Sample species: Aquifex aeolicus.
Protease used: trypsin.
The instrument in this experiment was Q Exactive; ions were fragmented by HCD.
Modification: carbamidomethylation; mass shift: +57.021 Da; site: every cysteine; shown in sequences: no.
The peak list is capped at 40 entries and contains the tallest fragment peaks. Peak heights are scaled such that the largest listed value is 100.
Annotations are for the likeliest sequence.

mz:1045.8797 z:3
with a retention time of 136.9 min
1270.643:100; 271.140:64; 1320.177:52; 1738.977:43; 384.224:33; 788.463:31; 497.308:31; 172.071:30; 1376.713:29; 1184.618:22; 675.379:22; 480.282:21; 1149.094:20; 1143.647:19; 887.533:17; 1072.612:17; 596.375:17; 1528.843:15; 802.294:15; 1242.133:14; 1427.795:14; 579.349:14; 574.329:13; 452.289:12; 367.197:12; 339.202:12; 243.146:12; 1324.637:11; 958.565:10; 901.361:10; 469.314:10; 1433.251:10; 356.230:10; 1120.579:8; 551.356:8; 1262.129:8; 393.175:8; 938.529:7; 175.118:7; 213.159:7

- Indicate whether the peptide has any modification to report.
  No.

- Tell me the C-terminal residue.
  Arginine (R)

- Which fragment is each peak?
  m/z 172.071: b2
m/z 175.118: y1
m/z 213.159: int(VL)
m/z 243.146: a3
m/z 271.140: b3
m/z 356.230: a4
m/z 367.197: b4-NH3
m/z 384.224: b4
m/z 469.314: a5
m/z 480.282: b5-NH3
m/z 497.308: b5
m/z 574.329: y6
m/z 579.349: b6-NH3
m/z 596.375: b6
m/z 675.379: y7
m/z 788.463: y8
m/z 887.533: y9
m/z 938.529: y20 2+
m/z 958.565: y10
m/z 1072.612: y11
m/z 1120.579: y23 2+
m/z 1143.647: y12
m/z 1149.094: y24 2+
m/z 1184.618: y25 2+
m/z 1242.133: y26 2+
m/z 1262.129: y27-NH3 2+
m/z 1270.643: y27 2+
m/z 1320.177: y28 2+
m/z 1376.713: y29 2+
m/z 1427.795: y16
m/z 1433.251: y30 2+
m/z 1528.843: y17
m/z 1738.977: y19

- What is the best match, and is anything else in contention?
    GNVLLVGDAGGFCHPITGGGIANAVITGSIAAR (confidence 0.98)